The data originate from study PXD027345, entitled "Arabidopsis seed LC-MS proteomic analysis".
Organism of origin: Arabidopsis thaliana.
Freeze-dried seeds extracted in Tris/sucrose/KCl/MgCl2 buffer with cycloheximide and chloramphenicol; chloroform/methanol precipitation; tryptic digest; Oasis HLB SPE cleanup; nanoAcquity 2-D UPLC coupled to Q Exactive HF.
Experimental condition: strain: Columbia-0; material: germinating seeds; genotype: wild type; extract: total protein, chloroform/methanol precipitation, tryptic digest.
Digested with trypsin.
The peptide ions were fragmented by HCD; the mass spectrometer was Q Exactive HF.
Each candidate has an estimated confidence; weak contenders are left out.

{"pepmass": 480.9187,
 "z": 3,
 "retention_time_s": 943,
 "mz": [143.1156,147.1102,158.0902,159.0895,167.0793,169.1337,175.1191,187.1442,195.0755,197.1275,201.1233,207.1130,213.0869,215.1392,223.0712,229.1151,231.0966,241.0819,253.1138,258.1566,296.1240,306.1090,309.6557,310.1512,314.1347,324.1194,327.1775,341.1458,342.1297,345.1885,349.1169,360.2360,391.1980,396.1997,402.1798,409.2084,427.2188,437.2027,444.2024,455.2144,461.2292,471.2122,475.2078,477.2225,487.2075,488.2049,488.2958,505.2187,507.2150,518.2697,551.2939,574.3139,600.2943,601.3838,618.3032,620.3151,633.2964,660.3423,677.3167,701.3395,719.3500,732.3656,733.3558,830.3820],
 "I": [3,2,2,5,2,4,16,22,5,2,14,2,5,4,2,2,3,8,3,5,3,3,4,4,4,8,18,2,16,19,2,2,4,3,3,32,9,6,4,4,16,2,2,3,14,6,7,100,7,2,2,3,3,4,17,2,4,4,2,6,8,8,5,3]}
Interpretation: NPQGQEWLQGRK
Conf.: 0.70
Annotation:
ion	m/z
y1	147.1102
y3	360.2360
y4	488.2958
y5	601.3838
y9^2	551.2939
b2-17	195.0755
immonium W	159.0895